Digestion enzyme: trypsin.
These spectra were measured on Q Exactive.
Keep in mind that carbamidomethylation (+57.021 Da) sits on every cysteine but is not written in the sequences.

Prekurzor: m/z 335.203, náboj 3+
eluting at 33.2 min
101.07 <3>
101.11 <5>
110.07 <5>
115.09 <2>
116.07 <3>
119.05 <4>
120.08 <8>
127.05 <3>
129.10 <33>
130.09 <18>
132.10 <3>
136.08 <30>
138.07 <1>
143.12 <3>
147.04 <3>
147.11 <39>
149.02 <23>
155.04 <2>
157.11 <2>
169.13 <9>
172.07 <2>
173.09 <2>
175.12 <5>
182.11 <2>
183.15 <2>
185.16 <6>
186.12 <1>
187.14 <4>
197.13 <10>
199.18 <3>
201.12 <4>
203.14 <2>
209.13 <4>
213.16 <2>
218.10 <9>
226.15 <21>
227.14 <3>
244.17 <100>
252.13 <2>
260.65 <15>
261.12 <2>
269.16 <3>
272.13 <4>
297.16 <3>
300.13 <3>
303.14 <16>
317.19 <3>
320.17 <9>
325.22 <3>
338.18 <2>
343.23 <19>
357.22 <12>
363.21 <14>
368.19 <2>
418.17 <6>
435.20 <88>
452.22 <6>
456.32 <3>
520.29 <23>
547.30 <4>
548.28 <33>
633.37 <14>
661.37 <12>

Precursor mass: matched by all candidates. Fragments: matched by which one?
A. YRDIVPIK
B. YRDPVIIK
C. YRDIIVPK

Best fit: C

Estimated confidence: high, 99%
Ion assignments: 101.11 imm(K) | 129.10 y1-18 | 130.09 y1-17 | 136.08 imm(Y) | 147.11 y1 | 169.13 internal-VP-28 | 185.16 internal-IV-28 | 197.13 internal-VP | 213.16 internal-IV | 218.10 b3^2 | 226.15 y2-18 | 227.14 y2-17 | 244.17 y2 | 272.13 internal-RD | 303.14 b2-17 | 320.17 b2 | 325.22 y3-18 | 343.23 y3 | 418.17 b3-17 | 435.20 b3 | 456.32 y4 | 520.29 a4 | 548.28 b4 | 633.37 a5 | 661.37 b5